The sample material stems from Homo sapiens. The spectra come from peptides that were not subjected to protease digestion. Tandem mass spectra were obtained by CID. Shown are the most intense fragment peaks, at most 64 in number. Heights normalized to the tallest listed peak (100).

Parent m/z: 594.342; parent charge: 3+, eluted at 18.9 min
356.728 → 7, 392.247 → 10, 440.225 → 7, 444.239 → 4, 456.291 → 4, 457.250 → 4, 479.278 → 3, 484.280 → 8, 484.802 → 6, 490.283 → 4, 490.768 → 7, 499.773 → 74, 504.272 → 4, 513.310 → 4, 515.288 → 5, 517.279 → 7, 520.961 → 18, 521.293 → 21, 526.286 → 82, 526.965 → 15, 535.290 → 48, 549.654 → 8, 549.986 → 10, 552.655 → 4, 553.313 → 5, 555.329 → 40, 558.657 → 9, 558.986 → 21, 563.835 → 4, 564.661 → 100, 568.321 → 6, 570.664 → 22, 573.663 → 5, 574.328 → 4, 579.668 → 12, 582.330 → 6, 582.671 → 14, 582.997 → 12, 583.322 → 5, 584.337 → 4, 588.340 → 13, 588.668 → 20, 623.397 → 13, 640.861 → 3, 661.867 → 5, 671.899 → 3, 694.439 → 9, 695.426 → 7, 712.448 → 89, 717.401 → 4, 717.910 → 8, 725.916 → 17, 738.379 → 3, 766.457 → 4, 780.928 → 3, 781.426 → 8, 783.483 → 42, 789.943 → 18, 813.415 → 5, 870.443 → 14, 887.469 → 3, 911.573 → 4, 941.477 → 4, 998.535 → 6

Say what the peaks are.
712.45 y6, 356.73 y6^2+, 783.48 y7 +A, 392.25 y7^2+, 911.57 y8 +K, 456.29 y8^2+, 484.80 y9^2+ +G, 513.31 y10^2+ +G, 563.84 y11^2+ +T, 440.23 b4, 568.32 b5 +K, 813.42 b8 +STG, 870.44 b9 +G, 998.54 b10 +K, 499.77 b10^2+, 535.29 b11^2+ +A, 661.87 b13^2+ +PR, 725.92 b14^2+ +K, 789.94 b15^2+ +Q, 695.43 y6-NH3, 766.46 y7-NH3, 555.33 y11-NH3^2+, 738.38 b7-H2O, 490.77 b10-H2O^2+, 526.29 b11-H2O^2+, 717.40 b14-NH3^2+, 780.93 b15-H2O^2+, 781.43 b15-NH3^2+, 588.34 prec-H2O^3+, 588.67 prec-NH3^3+, 623.40 int. PRKQL

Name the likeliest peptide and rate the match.
#1 (-17.03)-QTARKSTGGKAPRKQLA (99%)

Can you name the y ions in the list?
y6, y7, y8, y9, y10 and y11.

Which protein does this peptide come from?
Histone H3.3 (H3-3A, P84243), residues 6 to 22 (shared; other genes: 5).